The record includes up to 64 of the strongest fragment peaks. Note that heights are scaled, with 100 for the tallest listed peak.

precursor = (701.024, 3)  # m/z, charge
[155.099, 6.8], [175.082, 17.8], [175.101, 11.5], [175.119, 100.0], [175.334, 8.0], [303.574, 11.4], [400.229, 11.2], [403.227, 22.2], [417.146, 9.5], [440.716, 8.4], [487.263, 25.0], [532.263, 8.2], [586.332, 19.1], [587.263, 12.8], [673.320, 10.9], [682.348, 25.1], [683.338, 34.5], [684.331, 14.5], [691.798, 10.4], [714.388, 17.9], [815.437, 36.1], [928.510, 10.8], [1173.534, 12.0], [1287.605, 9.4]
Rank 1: PLSDKGTGDSSQITQVSPQR (confidence 0.90)
Chemical formula: C86H145N27O34 | Cleavages seen: 7 of 19 | Stretches of unproven order: P1-Q12, P18-Q19
Peak labels:
175.119	y1
400.229	y3
487.263	y4
586.332	y5
714.388	y6
815.437	y7
928.510	y8
1173.534	b12
587.263	b12 2+
682.348	b7-NH3

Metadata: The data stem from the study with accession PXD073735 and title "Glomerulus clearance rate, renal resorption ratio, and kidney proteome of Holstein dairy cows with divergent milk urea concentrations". organism=Bos taurus. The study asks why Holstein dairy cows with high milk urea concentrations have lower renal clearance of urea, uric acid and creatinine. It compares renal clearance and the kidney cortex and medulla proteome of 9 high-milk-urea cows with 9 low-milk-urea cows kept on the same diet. Recorded for this sample: strain: German Holstein; material: kidney cortex and medulla; medium: total mixed ration, 15% crude protein. enzyme=trypsin. Spectra were acquired on Q Exactive HF.